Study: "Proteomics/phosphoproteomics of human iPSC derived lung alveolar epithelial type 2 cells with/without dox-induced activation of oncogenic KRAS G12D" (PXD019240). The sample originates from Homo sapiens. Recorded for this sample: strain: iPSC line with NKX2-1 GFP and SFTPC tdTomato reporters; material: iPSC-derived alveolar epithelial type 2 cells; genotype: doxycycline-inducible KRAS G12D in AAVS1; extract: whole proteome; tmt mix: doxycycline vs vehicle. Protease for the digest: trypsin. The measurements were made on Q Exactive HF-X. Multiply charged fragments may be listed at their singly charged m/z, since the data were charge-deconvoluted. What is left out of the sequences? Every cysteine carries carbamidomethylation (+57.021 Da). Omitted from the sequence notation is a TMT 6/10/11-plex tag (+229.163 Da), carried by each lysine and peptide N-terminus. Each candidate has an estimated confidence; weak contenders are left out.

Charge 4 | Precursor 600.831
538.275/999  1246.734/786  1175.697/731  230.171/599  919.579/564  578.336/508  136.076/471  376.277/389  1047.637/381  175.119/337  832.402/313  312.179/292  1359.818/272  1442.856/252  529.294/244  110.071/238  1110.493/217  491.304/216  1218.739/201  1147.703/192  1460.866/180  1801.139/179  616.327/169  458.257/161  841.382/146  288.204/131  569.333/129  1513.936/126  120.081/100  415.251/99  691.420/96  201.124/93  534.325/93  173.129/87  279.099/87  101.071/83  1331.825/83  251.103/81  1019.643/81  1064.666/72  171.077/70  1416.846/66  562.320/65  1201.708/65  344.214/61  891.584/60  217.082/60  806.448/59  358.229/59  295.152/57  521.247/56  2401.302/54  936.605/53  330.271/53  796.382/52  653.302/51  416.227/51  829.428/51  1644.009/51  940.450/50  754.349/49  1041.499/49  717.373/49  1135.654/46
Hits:
1. QGFKQQALTVSTDPEHR - 0.99
Mods: only the fixed ones
Explained intensity: 63%
Source protein: Coatomer subunit beta' (COPB2, P35606)
Species: Homo sapiens
Measured neutral mass: 2399.295 Da
Ions assigned:
mz,ion
175.119,y1
312.179,y2
538.275,y4
653.302,y5
754.349,y6
841.382,y7
940.450,y8
1041.499,y9
358.229,b1
415.251,b2
562.320,b3
919.579,b4
1047.637,b5
1175.697,b6
1246.734,b7
1359.818,b8
1460.866,b9
295.152,y2-NH3
1442.856,b9-H2O
534.325,a3
891.584,a4
1019.643,a5
1147.703,a6
1218.739,a7
1331.825,a8
173.129,internal TV-CO
201.124,internal TV
217.082,internal TD
101.071,immonium Q
110.071,immonium H
120.081,immonium F
230.171,whole tag